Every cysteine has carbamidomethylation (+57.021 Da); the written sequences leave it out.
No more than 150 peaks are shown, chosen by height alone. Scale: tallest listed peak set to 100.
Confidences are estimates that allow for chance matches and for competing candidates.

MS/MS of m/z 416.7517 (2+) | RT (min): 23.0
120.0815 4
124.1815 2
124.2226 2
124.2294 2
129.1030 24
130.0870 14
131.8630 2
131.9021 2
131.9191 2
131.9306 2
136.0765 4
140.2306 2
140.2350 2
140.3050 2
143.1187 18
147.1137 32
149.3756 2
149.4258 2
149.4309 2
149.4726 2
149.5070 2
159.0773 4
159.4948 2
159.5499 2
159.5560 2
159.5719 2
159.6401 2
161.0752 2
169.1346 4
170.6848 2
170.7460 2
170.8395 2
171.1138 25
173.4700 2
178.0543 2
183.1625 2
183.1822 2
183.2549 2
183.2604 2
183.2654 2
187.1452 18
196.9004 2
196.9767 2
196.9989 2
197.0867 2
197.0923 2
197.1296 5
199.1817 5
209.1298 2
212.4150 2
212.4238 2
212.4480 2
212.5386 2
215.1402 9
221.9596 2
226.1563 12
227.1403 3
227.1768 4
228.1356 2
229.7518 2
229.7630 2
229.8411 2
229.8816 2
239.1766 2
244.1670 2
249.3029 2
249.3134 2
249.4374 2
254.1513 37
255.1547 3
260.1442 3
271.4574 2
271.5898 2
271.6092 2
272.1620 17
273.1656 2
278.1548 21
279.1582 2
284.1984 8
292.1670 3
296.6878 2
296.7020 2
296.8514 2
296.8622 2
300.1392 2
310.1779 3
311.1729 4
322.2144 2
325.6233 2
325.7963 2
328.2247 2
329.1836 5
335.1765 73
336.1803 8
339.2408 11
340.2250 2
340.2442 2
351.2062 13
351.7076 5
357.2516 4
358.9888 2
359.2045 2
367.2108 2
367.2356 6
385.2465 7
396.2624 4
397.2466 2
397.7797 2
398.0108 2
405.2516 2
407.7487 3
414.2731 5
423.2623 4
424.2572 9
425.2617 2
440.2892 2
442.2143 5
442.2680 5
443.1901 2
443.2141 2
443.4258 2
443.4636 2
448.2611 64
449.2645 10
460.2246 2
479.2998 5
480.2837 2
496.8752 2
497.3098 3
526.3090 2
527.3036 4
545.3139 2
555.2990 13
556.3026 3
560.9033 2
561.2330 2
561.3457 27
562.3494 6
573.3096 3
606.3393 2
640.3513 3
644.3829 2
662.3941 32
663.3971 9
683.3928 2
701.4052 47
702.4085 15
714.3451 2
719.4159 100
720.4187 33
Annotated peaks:
- y1 +K, 147.11
- y2 +M, 278.15
- y3 +G, 335.18
- y4 +L, 448.26
- y5 +L, 561.35
- y6 +T, 662.39
- y7 +G, 719.42
- b2 +LG, 171.11
- b3 +T, 272.16
- b4 +L, 385.25
- y1-H2O, 129.10
- y1-NH3, 130.09
- y2-H2O, 260.14
- y6-H2O, 644.38
- y7-H2O, 701.41
- y7-H2O^2, 351.21
- b3-H2O, 254.15
- b4-H2O, 367.24
- a2, 143.12
- a3, 244.17
- a4, 357.25
- precursor-H2O^2, 407.75
- internal GT, 159.08
- internal TL-CO, 187.15
- internal TL-H2O, 197.13
- internal LL-CO, 199.18
- internal TL, 215.14
- internal LL, 227.18
- internal LLG, 284.20
- internal TLL, 328.22
- b3-H2O M+1, 255.15
- b3 M+1, 273.17
- y2 M+1, 279.16
- y3 M+1, 336.18
- y7-H2O^2 M+1, 351.71
- y4 M+1, 449.26
- y5 M+1, 562.35
- y6 M+1, 663.40
- y7-H2O M+1, 702.41
- y7 M+1, 720.42
Peptide call: LGTLLGMK (0.99)
PTMs: none
Cleavages seen: 7 of 7
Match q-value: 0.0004
Organism: Kuenenia stuttgartiensis
Measured neutral mass: 831.489 Da
Residues the ladder does not order: none

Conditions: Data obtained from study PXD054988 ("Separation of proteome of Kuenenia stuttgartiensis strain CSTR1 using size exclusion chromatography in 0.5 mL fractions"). Species: Candidatus Kuenenia stuttgartensis. Experimental condition: run type: fraction series; strain: CSTR1; material: cell extract; extract: size exclusion fraction F4 (0.5 mL); fraction: F4. Proteolytic enzyme: trypsin. Peptides were fragmented with HCD and the spectra were recorded on Orbitrap Fusion.